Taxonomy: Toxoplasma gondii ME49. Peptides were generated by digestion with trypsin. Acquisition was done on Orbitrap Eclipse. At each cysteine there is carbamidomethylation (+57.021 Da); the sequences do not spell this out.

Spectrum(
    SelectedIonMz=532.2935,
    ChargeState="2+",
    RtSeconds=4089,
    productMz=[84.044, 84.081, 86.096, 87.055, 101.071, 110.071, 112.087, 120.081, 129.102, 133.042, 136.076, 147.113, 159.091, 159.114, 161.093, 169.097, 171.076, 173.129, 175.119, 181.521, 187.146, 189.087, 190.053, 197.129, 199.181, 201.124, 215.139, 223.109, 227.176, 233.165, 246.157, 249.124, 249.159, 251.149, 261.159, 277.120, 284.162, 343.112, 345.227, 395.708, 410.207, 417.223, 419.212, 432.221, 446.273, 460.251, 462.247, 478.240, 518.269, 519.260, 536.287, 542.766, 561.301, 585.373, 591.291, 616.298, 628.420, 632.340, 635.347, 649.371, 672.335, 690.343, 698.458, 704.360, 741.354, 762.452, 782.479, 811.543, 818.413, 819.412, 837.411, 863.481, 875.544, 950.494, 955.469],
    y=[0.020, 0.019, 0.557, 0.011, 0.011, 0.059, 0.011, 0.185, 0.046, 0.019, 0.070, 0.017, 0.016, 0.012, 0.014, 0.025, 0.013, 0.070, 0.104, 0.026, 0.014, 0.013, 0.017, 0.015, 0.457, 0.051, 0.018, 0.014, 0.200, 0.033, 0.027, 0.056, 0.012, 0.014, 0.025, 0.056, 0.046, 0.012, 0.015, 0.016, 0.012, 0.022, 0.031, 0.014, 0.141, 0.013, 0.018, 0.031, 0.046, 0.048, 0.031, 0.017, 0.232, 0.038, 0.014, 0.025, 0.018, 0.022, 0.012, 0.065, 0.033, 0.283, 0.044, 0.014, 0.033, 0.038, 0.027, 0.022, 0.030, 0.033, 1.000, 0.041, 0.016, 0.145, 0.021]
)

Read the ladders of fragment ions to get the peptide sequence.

The precursor at m/z 532.2935 with charge 2+ has a neutral mass of 1062.572 Da.

y series, C-terminal end first, starting from the mass of water plus a proton (19.018):
y1 175.119: +156.101 = R
y2 246.157: +71.038 = A
y4 446.273: +200.116 = a gap that could be L/I + S, or T + V
y5 561.301: +115.028 = D
y6 690.343: +129.042 = E
y7 837.411: +147.068 = F
y8 950.494: +113.083 = L/I
The whole peptide (MH+) lies 113.09 above the last y ion, matching L/I

So far the sequence reads LLFED{200.116}AR, with masses in place of the unread parts. L is written for L/I.

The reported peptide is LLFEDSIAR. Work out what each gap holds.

- SI: calculated 200.116, observed 200.116
The peptide's calculated mass is 1062.571 Da.

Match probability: 99%
Annotation: 837.411 y7, 86.096 immonium L/I, 199.181 a2, 690.343 y6, 561.301 y5, 227.176 b2, 120.081 immonium F, 950.494 y8, 446.273 y4, 175.119 y1, 173.129 int(SI-CO), 249.124 int(FE-CO), 277.120 int(FE), 201.124 int(SI), 233.165 int(LF-CO), 672.335 y6-H2O, 419.212 y7²⁺, 246.157 y2, 261.159 int(LF), 84.044 immonium E-H2O, 410.207 y7-H2O²⁺, 112.087 immonium R-NH3